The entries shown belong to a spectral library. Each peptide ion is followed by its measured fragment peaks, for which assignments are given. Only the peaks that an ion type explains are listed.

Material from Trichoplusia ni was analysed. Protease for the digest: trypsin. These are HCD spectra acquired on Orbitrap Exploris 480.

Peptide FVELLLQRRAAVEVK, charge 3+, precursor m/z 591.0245
120.081	49	imm. F
129.102	20	y1-H2O
130.086	19	y1-NH3
147.113	24	y1
219.149	32	a2
228.170	2	y2-H2O
229.118	2	internal VE
246.181	21	y2
247.144	9	b2
376.186	4	b3
489.271	1	b4
542.001	1	y14^3
542.337	2	y14^3 M+1
585.358	3	y10^2
633.388	2	y11-NH3^2
641.901	3	y11^2
649.391	2	b11^2
689.914	6	b12-H2O^2
698.441	11	y12^2
698.929	14	b12^2
753.959	7	y13-H2O^2
754.455	15	y7-H2O
762.964	45	y13^2
763.452	100	b13^2
803.494	2	y14-H2O^2
812.498	17	y14^2
812.994	25	y14^2 M+1
Reliability: secure